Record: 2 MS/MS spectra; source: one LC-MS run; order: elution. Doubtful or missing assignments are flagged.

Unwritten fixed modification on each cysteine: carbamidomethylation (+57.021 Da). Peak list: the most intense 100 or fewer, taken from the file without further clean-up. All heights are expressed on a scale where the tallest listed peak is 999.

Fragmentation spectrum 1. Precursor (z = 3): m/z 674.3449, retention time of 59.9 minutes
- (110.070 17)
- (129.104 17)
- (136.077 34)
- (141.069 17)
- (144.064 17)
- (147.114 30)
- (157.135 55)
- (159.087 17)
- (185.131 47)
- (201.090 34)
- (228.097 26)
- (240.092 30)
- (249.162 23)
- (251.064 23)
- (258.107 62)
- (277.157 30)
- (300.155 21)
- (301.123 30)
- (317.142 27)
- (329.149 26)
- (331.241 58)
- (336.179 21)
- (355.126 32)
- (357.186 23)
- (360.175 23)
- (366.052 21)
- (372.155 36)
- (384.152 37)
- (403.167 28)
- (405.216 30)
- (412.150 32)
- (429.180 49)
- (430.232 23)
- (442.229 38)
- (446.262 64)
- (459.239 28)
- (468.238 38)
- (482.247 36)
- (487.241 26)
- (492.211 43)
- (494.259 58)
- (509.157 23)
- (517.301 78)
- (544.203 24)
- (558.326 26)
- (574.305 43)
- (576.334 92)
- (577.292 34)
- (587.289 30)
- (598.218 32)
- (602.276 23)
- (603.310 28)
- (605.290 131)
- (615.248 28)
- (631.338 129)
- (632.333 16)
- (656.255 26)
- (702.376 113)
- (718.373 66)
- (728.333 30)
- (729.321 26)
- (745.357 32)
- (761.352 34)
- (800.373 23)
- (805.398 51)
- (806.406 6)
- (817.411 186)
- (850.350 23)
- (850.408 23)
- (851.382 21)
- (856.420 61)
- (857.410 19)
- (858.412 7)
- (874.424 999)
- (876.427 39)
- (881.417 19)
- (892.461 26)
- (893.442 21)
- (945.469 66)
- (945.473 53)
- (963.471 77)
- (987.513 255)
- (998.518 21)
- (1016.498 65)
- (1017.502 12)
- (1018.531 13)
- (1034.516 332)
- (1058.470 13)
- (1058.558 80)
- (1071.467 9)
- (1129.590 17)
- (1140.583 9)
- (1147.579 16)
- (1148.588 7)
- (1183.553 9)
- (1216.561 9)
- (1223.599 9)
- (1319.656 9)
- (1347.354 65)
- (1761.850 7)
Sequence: no peptide assigned

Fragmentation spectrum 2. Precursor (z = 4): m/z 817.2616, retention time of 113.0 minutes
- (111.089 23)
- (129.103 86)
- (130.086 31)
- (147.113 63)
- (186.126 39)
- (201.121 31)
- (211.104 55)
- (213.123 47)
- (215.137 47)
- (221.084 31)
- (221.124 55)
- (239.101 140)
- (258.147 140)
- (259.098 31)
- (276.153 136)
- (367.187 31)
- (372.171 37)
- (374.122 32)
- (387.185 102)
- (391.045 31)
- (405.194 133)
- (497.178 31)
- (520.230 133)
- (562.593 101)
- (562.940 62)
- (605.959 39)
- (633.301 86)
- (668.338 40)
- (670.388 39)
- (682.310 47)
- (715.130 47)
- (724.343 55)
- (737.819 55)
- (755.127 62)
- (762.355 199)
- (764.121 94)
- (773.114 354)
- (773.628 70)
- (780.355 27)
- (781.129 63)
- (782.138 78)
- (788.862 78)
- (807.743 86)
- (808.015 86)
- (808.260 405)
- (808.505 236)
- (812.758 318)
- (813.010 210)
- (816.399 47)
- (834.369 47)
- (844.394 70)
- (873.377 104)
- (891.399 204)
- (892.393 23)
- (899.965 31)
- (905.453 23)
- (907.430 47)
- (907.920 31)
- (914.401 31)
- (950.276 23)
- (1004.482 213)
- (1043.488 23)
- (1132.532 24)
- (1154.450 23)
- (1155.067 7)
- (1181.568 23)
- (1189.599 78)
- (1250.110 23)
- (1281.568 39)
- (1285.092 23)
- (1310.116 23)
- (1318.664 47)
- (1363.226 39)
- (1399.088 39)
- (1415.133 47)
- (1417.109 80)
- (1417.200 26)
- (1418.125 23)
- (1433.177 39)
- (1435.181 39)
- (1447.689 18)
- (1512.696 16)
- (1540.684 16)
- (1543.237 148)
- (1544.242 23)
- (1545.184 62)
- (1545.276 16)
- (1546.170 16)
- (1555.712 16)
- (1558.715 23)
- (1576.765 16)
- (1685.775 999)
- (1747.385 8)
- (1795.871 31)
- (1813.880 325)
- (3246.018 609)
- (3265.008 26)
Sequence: no reliable match

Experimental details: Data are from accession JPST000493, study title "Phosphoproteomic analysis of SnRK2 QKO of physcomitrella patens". The study looks for phosphoproteins that act downstream of SnRK2 protein kinases in abscisic acid (ABA) signalling in the moss Physcomitrella patens. Phosphoproteomes of a SnRK2 quadruple knockout mutant were measured by label-free LC-MS/MS, presumably alongside wild type. Recorded for this sample: organism: Physcomitrella patens. Digestion protease: trypsin. The instrument was TripleTOF 5600.